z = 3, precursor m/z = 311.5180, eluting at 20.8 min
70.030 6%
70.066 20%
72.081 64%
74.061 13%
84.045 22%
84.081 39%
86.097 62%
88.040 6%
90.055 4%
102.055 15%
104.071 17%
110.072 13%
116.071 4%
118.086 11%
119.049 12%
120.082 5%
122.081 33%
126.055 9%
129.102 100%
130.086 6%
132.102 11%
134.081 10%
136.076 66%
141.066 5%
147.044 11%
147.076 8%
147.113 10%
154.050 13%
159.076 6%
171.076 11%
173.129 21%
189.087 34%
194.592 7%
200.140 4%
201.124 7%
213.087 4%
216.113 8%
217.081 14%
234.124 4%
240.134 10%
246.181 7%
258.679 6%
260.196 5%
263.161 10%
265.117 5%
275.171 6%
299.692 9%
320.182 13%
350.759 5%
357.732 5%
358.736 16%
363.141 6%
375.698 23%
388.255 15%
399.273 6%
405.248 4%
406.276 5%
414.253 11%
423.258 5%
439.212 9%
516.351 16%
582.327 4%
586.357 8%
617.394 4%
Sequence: SETVKAAKV (confidence 0.99)
Modified residues: none
Chemical formula: C40H73N11O14
Monoisotopic mass: 931.5338 Da
Explained intensity: 32%
Cleavages seen: 6 of 8
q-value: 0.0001
Source protein: HAUS augmin-like complex subunit 4 (HAUS4, Q9H6D7)
Protein positions: 191-199
Matched peaks: 72.08 [imm V] | 84.08 [imm K-NH3] | 189.09 [a2] | 84.05 [imm E-H2O] | 358.74 [y7^2] | 516.35 [y5] | 102.06 [imm E] | 388.26 [y4] | 217.08 [b2] | 74.06 [imm T] | 414.25 [y8-H2O^2] | 118.09 [y1] | 246.18 [y2] | 258.68 [y5^2] | 399.27 [KAAK internal] | 423.26 [y8^2]

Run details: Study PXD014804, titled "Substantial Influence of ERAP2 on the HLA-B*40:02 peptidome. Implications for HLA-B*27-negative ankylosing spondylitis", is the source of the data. Biological source: Homo sapiens. Sample conditions: strain: HMy2.C1R transfected with HLA-B*40:02; material: B lymphoblastoid cells; extract: HLA class I-bound peptides (W6/32 immunoaffinity, acid elution). The workflow contained no protease digestion step. Setup: Q Exactive, HCD.